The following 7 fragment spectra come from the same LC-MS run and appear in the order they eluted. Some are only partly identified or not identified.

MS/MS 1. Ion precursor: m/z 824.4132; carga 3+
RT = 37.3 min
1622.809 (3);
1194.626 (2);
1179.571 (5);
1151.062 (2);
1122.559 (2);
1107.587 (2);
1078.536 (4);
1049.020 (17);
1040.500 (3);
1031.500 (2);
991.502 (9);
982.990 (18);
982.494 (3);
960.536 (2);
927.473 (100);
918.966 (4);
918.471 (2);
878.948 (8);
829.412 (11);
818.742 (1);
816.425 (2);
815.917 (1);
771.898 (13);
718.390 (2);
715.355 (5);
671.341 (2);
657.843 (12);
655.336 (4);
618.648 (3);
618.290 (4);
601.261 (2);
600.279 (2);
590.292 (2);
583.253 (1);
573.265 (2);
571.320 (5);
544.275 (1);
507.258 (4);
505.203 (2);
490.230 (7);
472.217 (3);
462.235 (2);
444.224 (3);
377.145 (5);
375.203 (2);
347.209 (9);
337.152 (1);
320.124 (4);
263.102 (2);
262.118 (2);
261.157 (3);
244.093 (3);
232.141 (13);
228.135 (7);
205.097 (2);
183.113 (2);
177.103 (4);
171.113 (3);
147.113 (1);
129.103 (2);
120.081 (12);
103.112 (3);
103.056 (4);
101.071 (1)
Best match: LGGFDQPVDLDNIVEINREN[+0.9840]GR
Certainty: very likely
Monoisotopic mass: 2470.2088 Da | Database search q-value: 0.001 | Source protein: TonB-dependent receptor plug (Celly_1082, F0REV6) | Position in protein: 400-421 | Neutral mass: 2470.218 Da | Residues whose order the peaks leave open: N12-I13, V14-N20, G21-R22
Peak assignments:
1622.809 (3) "?";
1194.626 (2) "?";
1179.571 (5) "y21++";
1151.062 (2) "y20++";
1122.559 (2) "y19++";
1107.587 (2) "?";
1078.536 (4) "?";
1049.020 (17) "y18++";
1040.500 (3) "y18-NH3++";
1031.500 (2) "?";
991.502 (9) "y17++";
982.990 (18) "y17-NH3++";
982.494 (3) "y17-H2O++";
960.536 (2) "?";
927.473 (100) "y16++";
918.966 (4) "y16-NH3++";
918.471 (2) "y16-H2O++";
878.948 (8) "y15++";
829.412 (11) "y14++";
818.742 (1) "parent-NH3+++";
816.425 (2) "?";
815.917 (1) "?";
771.898 (13) "y13++";
718.390 (2) "?";
715.355 (5) "y12++";
671.341 (2) "?";
657.843 (12) "y11++";
655.336 (4) "?";
618.648 (3) "?";
618.290 (4) "b6";
601.261 (2) "b6-NH3";
600.279 (2) "b6-H2O";
590.292 (2) "a6";
583.253 (1) "?";
573.265 (2) "?";
571.320 (5) "?";
544.275 (1) "y9++";
507.258 (4) "?";
505.203 (2) "?";
490.230 (7) "b5";
472.217 (3) "b5-H2O";
462.235 (2) "a5";
444.224 (3) "?";
377.145 (5) "internal GGFD";
375.203 (2) "b4";
347.209 (9) "a4";
337.152 (1) "?";
320.124 (4) "internal GFD";
263.102 (2) "internal FD";
262.118 (2) "internal GGF";
261.157 (3) "?";
244.093 (3) "internal DQ";
232.141 (13) "y2";
228.135 (7) "b3";
205.097 (2) "internal GF";
183.113 (2) "?";
177.103 (4) "internal GF-CO";
171.113 (3) "b2";
147.113 (1) "?";
129.103 (2) "?";
120.081 (12) "imm(F)";
103.112 (3) "?";
103.056 (4) "?";
101.071 (1) "imm(Q)"

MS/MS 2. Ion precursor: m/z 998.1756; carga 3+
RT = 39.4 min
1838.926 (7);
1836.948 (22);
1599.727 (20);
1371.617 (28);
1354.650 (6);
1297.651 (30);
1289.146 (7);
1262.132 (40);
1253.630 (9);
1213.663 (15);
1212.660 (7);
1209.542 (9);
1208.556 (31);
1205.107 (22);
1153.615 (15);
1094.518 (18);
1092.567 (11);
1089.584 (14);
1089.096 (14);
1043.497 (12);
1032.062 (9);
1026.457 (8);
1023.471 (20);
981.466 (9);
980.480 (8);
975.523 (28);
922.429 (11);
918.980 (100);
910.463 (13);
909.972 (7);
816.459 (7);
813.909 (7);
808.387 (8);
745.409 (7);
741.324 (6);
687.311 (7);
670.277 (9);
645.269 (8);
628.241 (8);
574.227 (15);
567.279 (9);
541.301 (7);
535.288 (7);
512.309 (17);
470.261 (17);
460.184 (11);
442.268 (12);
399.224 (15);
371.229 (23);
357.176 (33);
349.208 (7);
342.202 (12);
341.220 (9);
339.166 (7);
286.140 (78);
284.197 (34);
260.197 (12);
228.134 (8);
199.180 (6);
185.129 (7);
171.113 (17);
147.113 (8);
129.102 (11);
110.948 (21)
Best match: LGDLANCENLIPLYEKNFEAKQNDLK
Certainty: very likely
Source protein: TPR domain protein (Celly_0800, F0RCF5) | Position in protein: 242-267 | Neutral mass: 2991.505 Da
Peak assignments:
1838.926 (7) "?";
1836.948 (22) "y15";
1599.727 (20) "?";
1371.617 (28) "?";
1354.650 (6) "?";
1297.651 (30) "y22++";
1289.146 (7) "y22-NH3++";
1262.132 (40) "y21++";
1253.630 (9) "b12";
1213.663 (15) "?";
1212.660 (7) "?";
1209.542 (9) "?";
1208.556 (31) "?";
1205.107 (22) "y20++";
1153.615 (15) "y19++";
1094.518 (18) "?";
1092.567 (11) "y9";
1089.584 (14) "?";
1089.096 (14) "?";
1043.497 (12) "?";
1032.062 (9) "y17++";
1026.457 (8) "b10-NH3";
1023.471 (20) "?";
981.466 (9) "?";
980.480 (8) "?";
975.523 (28) "y16++";
922.429 (11) "?";
918.980 (100) "y15++";
910.463 (13) "y15-NH3++";
909.972 (7) "y15-H2O++";
816.459 (7) "y7";
813.909 (7) "y13++";
808.387 (8) "?";
745.409 (7) "?";
741.324 (6) "?";
687.311 (7) "b7";
670.277 (9) "?";
645.269 (8) "?";
628.241 (8) "?";
574.227 (15) "?";
567.279 (9) "b6-NH3";
541.301 (7) "?";
535.288 (7) "?";
512.309 (17) "?";
470.261 (17) "b5";
460.184 (11) "internal CENL";
442.268 (12) "a5";
399.224 (15) "b4";
371.229 (23) "a4";
357.176 (33) "internal ENL";
349.208 (7) "?";
342.202 (12) "?";
341.220 (9) "internal NLI";
339.166 (7) "internal ENL-H2O";
286.140 (78) "b3";
284.197 (34) "?";
260.197 (12) "y2";
228.134 (8) "internal NL";
199.180 (6) "?";
185.129 (7) "internal LA";
171.113 (17) "b2";
147.113 (8) "y1";
129.102 (11) "y1-H2O";
110.948 (21) "?"

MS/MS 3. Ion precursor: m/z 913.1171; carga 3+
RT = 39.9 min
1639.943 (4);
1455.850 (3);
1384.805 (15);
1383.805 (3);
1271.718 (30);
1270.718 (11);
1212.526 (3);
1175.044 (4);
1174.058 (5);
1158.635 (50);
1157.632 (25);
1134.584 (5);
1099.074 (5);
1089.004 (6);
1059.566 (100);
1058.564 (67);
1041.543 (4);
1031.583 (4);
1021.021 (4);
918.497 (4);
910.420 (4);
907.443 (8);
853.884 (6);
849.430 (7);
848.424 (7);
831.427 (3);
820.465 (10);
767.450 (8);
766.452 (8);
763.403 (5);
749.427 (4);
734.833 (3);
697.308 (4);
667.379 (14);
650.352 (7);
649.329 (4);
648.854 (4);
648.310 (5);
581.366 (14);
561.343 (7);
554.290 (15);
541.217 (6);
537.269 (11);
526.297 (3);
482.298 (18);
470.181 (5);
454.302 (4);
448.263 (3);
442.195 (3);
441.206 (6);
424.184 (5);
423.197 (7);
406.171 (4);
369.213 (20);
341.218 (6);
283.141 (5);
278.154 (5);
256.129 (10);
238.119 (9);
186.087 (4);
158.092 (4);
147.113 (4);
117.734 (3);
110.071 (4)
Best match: C[+71.0371]ASHAGVTLGEDGATHQILEDIGLMK
Certainty: very likely
Source protein: 1-deoxy-D-xylulose-5-phosphate synthase (Celly_0399, F0RIA8) | Position in protein: 109-134 | Neutral mass: 2736.329 Da
Peak assignments:
1639.943 (4) "?";
1455.850 (3) "?";
1384.805 (15) "?";
1383.805 (3) "?";
1271.718 (30) "?";
1270.718 (11) "?";
1212.526 (3) "b12";
1175.044 (4) "?";
1174.058 (5) "b23++";
1158.635 (50) "?";
1157.632 (25) "?";
1134.584 (5) "y22++";
1099.074 (5) "y21++";
1089.004 (6) "b21++";
1059.566 (100) "?";
1058.564 (67) "?";
1041.543 (4) "?";
1031.583 (4) "y9";
1021.021 (4) "y19++";
918.497 (4) "y8";
910.420 (4) "b18++";
907.443 (8) "parent-NH3+++";
853.884 (6) "b17++";
849.430 (7) "?";
848.424 (7) "?";
831.427 (3) "y24+++";
820.465 (10) "?";
767.450 (8) "?";
766.452 (8) "?";
763.403 (5) "y14++";
749.427 (4) "?";
734.833 (3) "?";
697.308 (4) "b7";
667.379 (14) "?";
650.352 (7) "?";
649.329 (4) "?";
648.854 (4) "y11++";
648.310 (5) "?";
581.366 (14) "?";
561.343 (7) "y5";
554.290 (15) "?";
541.217 (6) "b5";
537.269 (11) "?";
526.297 (3) "?";
482.298 (18) "?";
470.181 (5) "b4";
454.302 (4) "?";
448.263 (3) "y4";
442.195 (3) "?";
441.206 (6) "?";
424.184 (5) "?";
423.197 (7) "?";
406.171 (4) "?";
369.213 (20) "?";
341.218 (6) "?";
283.141 (5) "?";
278.154 (5) "y2";
256.129 (10) "?";
238.119 (9) "?";
186.087 (4) "?";
158.092 (4) "?";
147.113 (4) "y1";
117.734 (3) "?";
110.071 (4) "imm(H)"

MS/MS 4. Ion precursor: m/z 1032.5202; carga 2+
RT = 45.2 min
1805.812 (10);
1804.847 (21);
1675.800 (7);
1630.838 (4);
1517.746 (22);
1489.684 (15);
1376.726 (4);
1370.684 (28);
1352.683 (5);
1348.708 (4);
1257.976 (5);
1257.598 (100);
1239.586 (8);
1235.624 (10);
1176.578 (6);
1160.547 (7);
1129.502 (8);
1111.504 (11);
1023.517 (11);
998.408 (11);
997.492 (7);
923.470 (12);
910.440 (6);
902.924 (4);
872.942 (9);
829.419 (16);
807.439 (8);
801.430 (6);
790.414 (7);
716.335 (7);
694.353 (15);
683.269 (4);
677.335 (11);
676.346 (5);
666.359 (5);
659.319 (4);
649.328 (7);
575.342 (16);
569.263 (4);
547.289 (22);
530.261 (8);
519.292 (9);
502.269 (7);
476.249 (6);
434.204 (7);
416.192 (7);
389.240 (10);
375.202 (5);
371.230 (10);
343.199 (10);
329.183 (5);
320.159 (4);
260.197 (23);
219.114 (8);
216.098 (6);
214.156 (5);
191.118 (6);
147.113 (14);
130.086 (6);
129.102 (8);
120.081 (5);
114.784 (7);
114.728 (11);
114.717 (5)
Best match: AFTNLFLPYSPTDSVELK with a sodium ion in place of a proton (+21.982 Da); the site is not settled
Certainty: very likely
Source protein: Saccharopine dehydrogenase (NADP(+), L-lysine-forming) (Celly_0913, F0RDJ7) | Position in protein: 284-301 | Neutral mass: 2063.026 Da
Peak assignments:
1805.812 (10) "?";
1804.847 (21) "b16";
1675.800 (7) "b15";
1630.838 (4) "y14";
1517.746 (22) "y13";
1489.684 (15) "b13";
1376.726 (4) "?";
1370.684 (28) "y12";
1352.683 (5) "b12";
1348.708 (4) "?";
1257.976 (5) "?";
1257.598 (100) "y11";
1239.586 (8) "y11-H2O";
1235.624 (10) "?";
1176.578 (6) "?";
1160.547 (7) "y10";
1129.502 (8) "?";
1111.504 (11) "?";
1023.517 (11) "parent-H2O++";
998.408 (11) "?";
997.492 (7) "y9";
923.470 (12) "y16++";
910.440 (6) "y8";
902.924 (4) "?";
872.942 (9) "y15++";
829.419 (16) "?";
807.439 (8) "b7";
801.430 (6) "?";
790.414 (7) "b7-NH3";
716.335 (7) "?";
694.353 (15) "b6";
683.269 (4) "internal PYSPTD[+21.9819]";
677.335 (11) "b6-NH3";
676.346 (5) "b6-H2O";
666.359 (5) "a6";
659.319 (4) "?";
649.328 (7) "?";
575.342 (16) "y5";
569.263 (4) "?";
547.289 (22) "b5";
530.261 (8) "b5-NH3";
519.292 (9) "a5";
502.269 (7) "?";
476.249 (6) "internal FTNL";
434.204 (7) "b4";
416.192 (7) "b4-H2O";
389.240 (10) "y3";
375.202 (5) "internal NLF";
371.230 (10) "y3-H2O";
343.199 (10) "?";
329.183 (5) "internal TNL";
320.159 (4) "b3";
260.197 (23) "y2";
219.114 (8) "b2";
216.098 (6) "internal TN";
214.156 (5) "?";
191.118 (6) "a2";
147.113 (14) "y1";
130.086 (6) "y1-NH3";
129.102 (8) "y1-H2O";
120.081 (5) "imm(F)";
114.784 (7) "?";
114.728 (11) "?";
114.717 (5) "?"

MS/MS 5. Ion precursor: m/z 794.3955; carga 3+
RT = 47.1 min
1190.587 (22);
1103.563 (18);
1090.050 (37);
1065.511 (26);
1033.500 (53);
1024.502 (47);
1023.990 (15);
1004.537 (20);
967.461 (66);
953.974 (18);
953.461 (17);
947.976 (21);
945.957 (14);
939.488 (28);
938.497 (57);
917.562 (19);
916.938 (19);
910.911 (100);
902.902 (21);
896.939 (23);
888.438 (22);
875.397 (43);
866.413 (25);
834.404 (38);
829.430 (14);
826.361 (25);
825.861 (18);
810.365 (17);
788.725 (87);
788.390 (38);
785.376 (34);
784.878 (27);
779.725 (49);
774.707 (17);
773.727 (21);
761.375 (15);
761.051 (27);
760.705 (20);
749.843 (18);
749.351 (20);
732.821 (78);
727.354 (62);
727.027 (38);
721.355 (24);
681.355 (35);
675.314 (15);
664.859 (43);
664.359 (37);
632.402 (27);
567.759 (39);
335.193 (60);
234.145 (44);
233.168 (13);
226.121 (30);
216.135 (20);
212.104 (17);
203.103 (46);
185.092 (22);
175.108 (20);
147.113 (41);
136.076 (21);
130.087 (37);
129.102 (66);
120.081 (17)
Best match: TTLGNNLVAPDTNDWVALITSK plus a calcium ion in place of two protons (+37.947 Da), site not determined
Certainty: very likely
Source protein: Carbohydrate binding family 6 (Celly_3114, F0RDX6) | Position in protein: 617-638 | Neutral mass: 2380.165 Da
Peak assignments:
1190.587 (22) "?";
1103.563 (18) "?";
1090.050 (37) "y20++";
1065.511 (26) "?";
1033.500 (53) "y19++";
1024.502 (47) "y19-H2O++";
1023.990 (15) "?";
1004.537 (20) "?";
967.461 (66) "?";
953.974 (18) "?";
953.461 (17) "?";
947.976 (21) "y17++";
945.957 (14) "?";
939.488 (28) "?";
938.497 (57) "?";
917.562 (19) "?";
916.938 (19) "?";
910.911 (100) "?";
902.902 (21) "?";
896.939 (23) "?";
888.438 (22) "?";
875.397 (43) "?";
866.413 (25) "?";
834.404 (38) "y15++";
829.430 (14) "?";
826.361 (25) "?";
825.861 (18) "?";
810.365 (17) "?";
788.725 (87) "parent-NH3+++";
788.390 (38) "parent-H2O+++";
785.376 (34) "y14++ isotope";
784.878 (27) "y14++";
779.725 (49) "?";
774.707 (17) "?";
773.727 (21) "?";
761.375 (15) "?";
761.051 (27) "?";
760.705 (20) "?";
749.843 (18) "?";
749.351 (20) "y13++";
732.821 (78) "?";
727.354 (62) "?";
727.027 (38) "y20+++";
721.355 (24) "?";
681.355 (35) "?";
675.314 (15) "?";
664.859 (43) "?";
664.359 (37) "?";
632.402 (27) "y6";
567.759 (39) "?";
335.193 (60) "y3";
234.145 (44) "y2";
233.168 (13) "?";
226.121 (30) "?";
216.135 (20) "y2-H2O";
212.104 (17) "?";
203.103 (46) "b2";
185.092 (22) "b2-H2O";
175.108 (20) "a2";
147.113 (41) "y1";
136.076 (21) "?";
130.087 (37) "y1-NH3";
129.102 (66) "y1-H2O";
120.081 (17) "?"

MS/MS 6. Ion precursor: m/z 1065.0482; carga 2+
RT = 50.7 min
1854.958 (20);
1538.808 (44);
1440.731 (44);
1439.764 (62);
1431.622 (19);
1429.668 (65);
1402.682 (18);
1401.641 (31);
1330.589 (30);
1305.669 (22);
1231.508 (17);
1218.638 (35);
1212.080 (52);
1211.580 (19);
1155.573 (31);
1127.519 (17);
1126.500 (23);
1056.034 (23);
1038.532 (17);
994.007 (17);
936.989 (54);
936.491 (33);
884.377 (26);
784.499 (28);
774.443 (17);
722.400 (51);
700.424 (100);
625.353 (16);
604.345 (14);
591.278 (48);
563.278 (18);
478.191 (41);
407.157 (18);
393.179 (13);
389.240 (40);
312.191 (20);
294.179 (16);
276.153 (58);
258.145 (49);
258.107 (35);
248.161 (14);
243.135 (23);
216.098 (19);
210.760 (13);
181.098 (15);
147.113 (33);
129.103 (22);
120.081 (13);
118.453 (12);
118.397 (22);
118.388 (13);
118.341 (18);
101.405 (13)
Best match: AADYGIVGDAFEVVPTLIEK + a sodium ion in place of a proton (+21.982 Da) (site open)
Certainty: very likely
Source protein: Electron transfer flavoprotein alpha subunit (Celly_1954, F0RD75) | Position in protein: 294-313 | Neutral mass: 2128.082 Da
Peak assignments:
1854.958 (20) "y17-NH3";
1538.808 (44) "y14";
1440.731 (44) "?";
1439.764 (62) "?";
1431.622 (19) "?";
1429.668 (65) "b14";
1402.682 (18) "?";
1401.641 (31) "?";
1330.589 (30) "b13";
1305.669 (22) "?";
1231.508 (17) "b12";
1218.638 (35) "?";
1212.080 (52) "?";
1211.580 (19) "?";
1155.573 (31) "?";
1127.519 (17) "?";
1126.500 (23) "?";
1056.034 (23) "parent-H2O++";
1038.532 (17) "?";
994.007 (17) "y18++";
936.989 (54) "y17++ isotope";
936.491 (33) "y17++";
884.377 (26) "b9";
784.499 (28) "?";
774.443 (17) "?";
722.400 (51) "?";
700.424 (100) "y6";
625.353 (16) "?";
604.345 (14) "?";
591.278 (48) "b6";
563.278 (18) "a6";
478.191 (41) "b5";
407.157 (18) "internal ADYG";
393.179 (13) "?";
389.240 (40) "y3";
312.191 (20) "internal PTL";
294.179 (16) "internal PTL-H2O";
276.153 (58) "y2";
258.145 (49) "y2-H2O";
258.107 (35) "b3";
248.161 (14) "?";
243.135 (23) "internal IE";
216.098 (19) "?";
210.760 (13) "?";
181.098 (15) "?";
147.113 (33) "y1";
129.103 (22) "y1-H2O";
120.081 (13) "imm(F)";
118.453 (12) "?";
118.397 (22) "?";
118.388 (13) "?";
118.341 (18) "?";
101.405 (13) "?"

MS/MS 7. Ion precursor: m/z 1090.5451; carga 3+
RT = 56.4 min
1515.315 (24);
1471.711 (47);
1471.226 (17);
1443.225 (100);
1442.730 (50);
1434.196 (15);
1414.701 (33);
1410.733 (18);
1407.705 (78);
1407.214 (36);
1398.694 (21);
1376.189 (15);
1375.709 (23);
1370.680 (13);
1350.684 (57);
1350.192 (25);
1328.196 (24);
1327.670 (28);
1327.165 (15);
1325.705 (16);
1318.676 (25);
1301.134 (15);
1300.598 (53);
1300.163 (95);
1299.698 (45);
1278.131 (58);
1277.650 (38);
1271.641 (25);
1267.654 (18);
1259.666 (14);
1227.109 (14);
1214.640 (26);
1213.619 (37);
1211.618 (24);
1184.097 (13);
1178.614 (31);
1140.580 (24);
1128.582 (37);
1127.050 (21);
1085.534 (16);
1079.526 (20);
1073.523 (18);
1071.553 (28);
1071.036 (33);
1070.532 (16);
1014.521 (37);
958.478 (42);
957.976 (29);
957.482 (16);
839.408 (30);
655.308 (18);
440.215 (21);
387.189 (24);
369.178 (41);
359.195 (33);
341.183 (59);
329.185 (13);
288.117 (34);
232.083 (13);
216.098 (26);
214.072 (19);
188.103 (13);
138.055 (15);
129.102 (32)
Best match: ETGVANTGDAVDIIGM[+15.9949]GAEKLASTITGVEMFR
Certainty: toss-up
Neutral mass: 3268.613 Da
Peak assignments:
1515.315 (24) "?";
1471.711 (47) "?";
1471.226 (17) "?";
1443.225 (100) "?";
1442.730 (50) "?";
1434.196 (15) "?";
1414.701 (33) "?";
1410.733 (18) "?";
1407.705 (78) "?";
1407.214 (36) "?";
1398.694 (21) "?";
1376.189 (15) "?";
1375.709 (23) "?";
1370.680 (13) "?";
1350.684 (57) "?";
1350.192 (25) "?";
1328.196 (24) "?";
1327.670 (28) "?";
1327.165 (15) "?";
1325.705 (16) "?";
1318.676 (25) "?";
1301.134 (15) "?";
1300.598 (53) "?";
1300.163 (95) "?";
1299.698 (45) "?";
1278.131 (58) "?";
1277.650 (38) "?";
1271.641 (25) "?";
1267.654 (18) "?";
1259.666 (14) "?";
1227.109 (14) "?";
1214.640 (26) "?";
1213.619 (37) "?";
1211.618 (24) "y11";
1184.097 (13) "?";
1178.614 (31) "?";
1140.580 (24) "y10";
1128.582 (37) "?";
1127.050 (21) "?";
1085.534 (16) "?";
1079.526 (20) "?";
1073.523 (18) "?";
1071.553 (28) "?";
1071.036 (33) "?";
1070.532 (16) "?";
1014.521 (37) "?";
958.478 (42) "y18++ 2nd isotope";
957.976 (29) "y18++ isotope";
957.482 (16) "y18++";
839.408 (30) "y7";
655.308 (18) "b7-H2O";
440.215 (21) "b5-H2O";
387.189 (24) "b4";
369.178 (41) "b4-H2O";
359.195 (33) "a4";
341.183 (59) "?";
329.185 (13) "?";
288.117 (34) "b3";
232.083 (13) "?";
216.098 (26) "?";
214.072 (19) "?";
188.103 (13) "?";
138.055 (15) "?";
129.102 (32) "?"

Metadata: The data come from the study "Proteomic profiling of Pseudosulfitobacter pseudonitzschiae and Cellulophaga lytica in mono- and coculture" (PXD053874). Species listed for the study: Cellulophaga lytica and Pseudosulfitobacter pseudonitzschiae. Recorded for this sample: material: cells from agar colonies; medium: RMAR agar (1.2% agar). enzyme=trypsin. Instrument: Orbitrap Exploris 480; fragmentation: HCD.